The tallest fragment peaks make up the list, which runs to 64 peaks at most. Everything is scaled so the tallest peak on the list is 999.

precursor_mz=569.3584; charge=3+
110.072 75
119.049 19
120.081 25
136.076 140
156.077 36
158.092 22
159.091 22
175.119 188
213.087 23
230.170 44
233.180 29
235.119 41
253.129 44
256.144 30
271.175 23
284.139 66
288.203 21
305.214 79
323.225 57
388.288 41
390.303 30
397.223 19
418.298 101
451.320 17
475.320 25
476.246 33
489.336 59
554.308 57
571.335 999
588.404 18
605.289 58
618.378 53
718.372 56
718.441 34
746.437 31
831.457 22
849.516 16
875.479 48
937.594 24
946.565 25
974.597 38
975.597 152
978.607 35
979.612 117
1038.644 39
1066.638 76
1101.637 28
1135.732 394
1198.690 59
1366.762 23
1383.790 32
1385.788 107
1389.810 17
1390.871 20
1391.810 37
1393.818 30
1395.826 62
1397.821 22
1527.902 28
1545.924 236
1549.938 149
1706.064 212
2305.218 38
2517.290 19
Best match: [TMTpro]-LGLK[TMTpro]DPWLR
Confidence in the match: very high
Chemical formula: C68[13C]14H134N16[15N]4O18
Precursor error: -0.1 ppm
Explained intensity: 51%
Backbone bonds with an ion: 6 of 8
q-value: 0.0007
Taxon: Python bivittatus
Observed mass: 1705.053 Da
Stretches of unproven order: K4-D5, P6-W7
Fragment annotation: 571.335 -> y4, 1135.732 -> b5, 1706.064 -> precursor, 175.119 -> y1, 418.298 -> b1, 305.214 -> cleaved tag, 284.139 -> internal PW, 554.308 -> y4-NH3, 718.441 -> internal GLK[TMTpro]D, 256.144 -> internal PW-CO, 390.303 -> a1, 1101.637 -> y6-NH3, 475.320 -> b2, 271.175 -> y2-NH3, 213.087 -> internal DP, 158.092 -> y1-NH3, 159.091 -> Imm-W, 288.203 -> y2, 397.223 -> internal PWL, 588.404 -> b3

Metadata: The sample derives from Python bivittatus. Sample conditions: material: heart ventricle tissue; mixed: pooled feeding timepoints (TMT multiplex). Digestion was done with trypsin. The instrument used was Q Exactive HF-X. Fragment m/z values are singly charged equivalents where a charge could be assigned, and as recorded otherwise.